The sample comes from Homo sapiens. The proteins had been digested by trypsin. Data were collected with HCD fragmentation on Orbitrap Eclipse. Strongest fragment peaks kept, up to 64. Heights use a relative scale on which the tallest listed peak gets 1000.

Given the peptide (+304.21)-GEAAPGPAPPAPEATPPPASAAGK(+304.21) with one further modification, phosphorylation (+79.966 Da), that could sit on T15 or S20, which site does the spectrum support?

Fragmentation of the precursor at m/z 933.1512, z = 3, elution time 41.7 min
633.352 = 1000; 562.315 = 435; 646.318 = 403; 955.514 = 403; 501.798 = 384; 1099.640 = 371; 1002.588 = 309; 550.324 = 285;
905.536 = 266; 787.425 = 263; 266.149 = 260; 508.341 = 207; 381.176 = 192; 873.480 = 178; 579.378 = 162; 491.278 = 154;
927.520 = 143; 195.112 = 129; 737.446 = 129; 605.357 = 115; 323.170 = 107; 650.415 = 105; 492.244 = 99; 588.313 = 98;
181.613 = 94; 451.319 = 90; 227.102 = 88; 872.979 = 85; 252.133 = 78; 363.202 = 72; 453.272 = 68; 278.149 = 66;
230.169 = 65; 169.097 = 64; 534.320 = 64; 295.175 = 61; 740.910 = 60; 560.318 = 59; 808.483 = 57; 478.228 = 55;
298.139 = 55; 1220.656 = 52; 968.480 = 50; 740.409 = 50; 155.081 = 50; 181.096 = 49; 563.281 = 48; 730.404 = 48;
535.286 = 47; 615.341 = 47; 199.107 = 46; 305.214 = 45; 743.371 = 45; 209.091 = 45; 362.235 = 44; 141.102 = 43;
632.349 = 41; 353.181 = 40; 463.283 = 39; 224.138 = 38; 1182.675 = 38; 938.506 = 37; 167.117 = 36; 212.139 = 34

Ion evidence (y8²⁺ at 501.798, y8 at 1002.588 and y9 at 1099.640) fits T15, not S20. site: T15 | peptide: (+304.21)-GEAAPGPAPPAPEAT(+79.97)PPPASAAGK(+304.21).

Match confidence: 99%
Assignments: 141.102 int AP-CO; 155.081 int PG; 167.117 int PP-CO; 169.097 int AP; 195.112 int PP; 199.107 int PE-CO; 209.091 int PE-H2O; 227.102 int PE; 252.133 int PGP; 266.149 int PAP; 298.139 int APE; 305.214 whole tag; 323.170 int APGP; 353.181 int PPAS; 362.235 b1; 363.202 int PAPP; 451.319 y1; 453.272 y7²⁺; 463.283 a2; 491.278 b2; 492.244 int PPAPE; 501.798 y8²⁺; 508.341 y2; 534.320 a3; 550.324 y9²⁺; 562.315 b3; 563.281 int PPAPEA; 579.378 y3; 605.357 a4; 615.341 b4-H2O; 633.352 b4; 650.415 y4; 730.404 b5; 737.446 y5; 740.409 y13-H3PO4²⁺; 740.910 y13-H3PO4²⁺ 13C; 787.425 b6; 808.483 y6; 872.979 y16-H3PO4²⁺; 905.536 y7; 927.520 a8; 955.514 b8; 1002.588 y8; 1099.640 y9; 1182.675 y10-H3PO4; 1220.656 b11